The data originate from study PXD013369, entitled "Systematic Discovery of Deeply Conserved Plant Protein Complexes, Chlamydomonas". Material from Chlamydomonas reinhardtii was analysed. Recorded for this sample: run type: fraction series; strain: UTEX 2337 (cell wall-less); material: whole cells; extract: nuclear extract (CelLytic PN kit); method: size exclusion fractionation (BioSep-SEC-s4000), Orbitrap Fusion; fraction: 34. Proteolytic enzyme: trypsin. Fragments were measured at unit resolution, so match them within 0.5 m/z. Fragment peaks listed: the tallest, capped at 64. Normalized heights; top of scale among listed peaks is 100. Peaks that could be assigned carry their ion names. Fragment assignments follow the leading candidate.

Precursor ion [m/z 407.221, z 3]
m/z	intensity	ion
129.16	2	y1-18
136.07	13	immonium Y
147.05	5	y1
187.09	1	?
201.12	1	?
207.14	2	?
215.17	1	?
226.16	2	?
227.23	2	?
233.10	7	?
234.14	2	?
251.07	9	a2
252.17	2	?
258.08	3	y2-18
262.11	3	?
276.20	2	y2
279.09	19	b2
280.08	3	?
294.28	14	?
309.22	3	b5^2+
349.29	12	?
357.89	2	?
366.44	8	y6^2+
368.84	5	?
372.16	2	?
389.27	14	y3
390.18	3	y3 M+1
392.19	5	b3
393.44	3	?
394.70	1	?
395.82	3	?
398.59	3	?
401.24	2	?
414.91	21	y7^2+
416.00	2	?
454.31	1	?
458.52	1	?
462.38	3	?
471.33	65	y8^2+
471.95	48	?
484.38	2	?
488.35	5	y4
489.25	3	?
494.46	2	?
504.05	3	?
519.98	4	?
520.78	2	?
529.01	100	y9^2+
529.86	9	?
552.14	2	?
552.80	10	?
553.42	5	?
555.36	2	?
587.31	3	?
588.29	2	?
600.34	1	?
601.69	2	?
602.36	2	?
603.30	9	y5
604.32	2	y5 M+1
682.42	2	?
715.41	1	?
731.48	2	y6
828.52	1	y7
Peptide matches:
* YDLPKDVLEK	almost certain, 99%
Modifications: none | Chemical formula: C56H90N12O18 | Matched intensity: 61% | Bonds covered: 9 of 9 | From protein: Uncharacterized protein (CHLRE_02g119550v5, A0A2K3E3K1) | Position in protein: 69-78 | Species: Chlamydomonas reinhardtii | Observed mass: 1218.641 Da | Residues whose order the peaks leave open: none